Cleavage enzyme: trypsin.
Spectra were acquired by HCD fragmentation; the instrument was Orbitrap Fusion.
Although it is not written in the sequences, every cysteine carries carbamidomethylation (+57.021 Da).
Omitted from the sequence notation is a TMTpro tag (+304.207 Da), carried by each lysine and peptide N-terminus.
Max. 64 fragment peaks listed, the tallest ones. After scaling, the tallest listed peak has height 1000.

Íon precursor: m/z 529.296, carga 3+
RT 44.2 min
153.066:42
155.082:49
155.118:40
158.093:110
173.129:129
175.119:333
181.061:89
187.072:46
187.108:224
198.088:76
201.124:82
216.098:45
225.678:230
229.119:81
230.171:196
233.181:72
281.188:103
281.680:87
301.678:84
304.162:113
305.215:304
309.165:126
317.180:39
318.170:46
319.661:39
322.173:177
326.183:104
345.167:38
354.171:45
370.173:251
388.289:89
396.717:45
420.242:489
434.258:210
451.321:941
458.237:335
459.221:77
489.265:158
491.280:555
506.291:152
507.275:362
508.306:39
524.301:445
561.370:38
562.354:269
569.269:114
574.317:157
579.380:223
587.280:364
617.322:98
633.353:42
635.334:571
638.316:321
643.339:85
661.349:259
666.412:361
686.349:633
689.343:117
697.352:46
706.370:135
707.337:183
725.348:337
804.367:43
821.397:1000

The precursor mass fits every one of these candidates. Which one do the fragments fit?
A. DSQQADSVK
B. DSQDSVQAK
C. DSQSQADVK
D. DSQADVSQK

Candidate D, DSQADVSQK. Series b and y, matched ions: 4 for A, 4 for B, 4 for C and 8 for D.

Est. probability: 99%
Peak annotations: y1 (451.321), y2 (579.380), y3 (666.412), b1 (420.242), b2 (507.275), b3 (635.334), b4 (706.370), b5 (821.397), y2-H2O (561.370), y2-NH3 (562.354), y2-NH3++ (281.680), b2-H2O (489.265), b3-H2O (617.322), b4-NH3 (689.343), b5-NH3 (804.367), tag ion (305.215)